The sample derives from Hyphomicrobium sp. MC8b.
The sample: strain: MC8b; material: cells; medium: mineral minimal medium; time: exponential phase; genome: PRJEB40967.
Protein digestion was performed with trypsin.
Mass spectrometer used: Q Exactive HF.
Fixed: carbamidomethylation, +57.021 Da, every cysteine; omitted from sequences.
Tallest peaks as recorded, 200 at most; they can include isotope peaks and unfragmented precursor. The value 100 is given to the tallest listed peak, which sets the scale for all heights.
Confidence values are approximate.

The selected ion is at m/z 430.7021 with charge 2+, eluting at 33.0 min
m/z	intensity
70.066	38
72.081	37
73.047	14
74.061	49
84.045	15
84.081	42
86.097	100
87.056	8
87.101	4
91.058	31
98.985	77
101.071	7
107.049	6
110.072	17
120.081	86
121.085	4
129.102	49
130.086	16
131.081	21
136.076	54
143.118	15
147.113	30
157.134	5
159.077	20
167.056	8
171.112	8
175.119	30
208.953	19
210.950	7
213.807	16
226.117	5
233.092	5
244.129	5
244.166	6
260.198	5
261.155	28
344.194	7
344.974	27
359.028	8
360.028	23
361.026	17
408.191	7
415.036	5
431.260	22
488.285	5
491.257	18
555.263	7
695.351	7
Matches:
  TGFFM(+15.99)GGK (high)
Mods: oxidation on M5
Molecular formula: C39H57N9O11S
Share of listed intensity explained: 38%
Bonds covered: 5 of 7
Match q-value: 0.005
Measured neutral mass: 859.390 Da
Identified fragments: 74.061 a1; 84.081 Imm-K-17; 120.081 Imm-F; 121.085 Imm-F isotope; 129.102 y1-18; 130.086 y1-17; 131.081 a2; 147.113 y1; 159.077 b2; 244.129 y3-17; 261.155 y3; 344.194 y4-64; 408.191 y4; 491.257 y5-64; 555.263 y5; 695.351 y7-64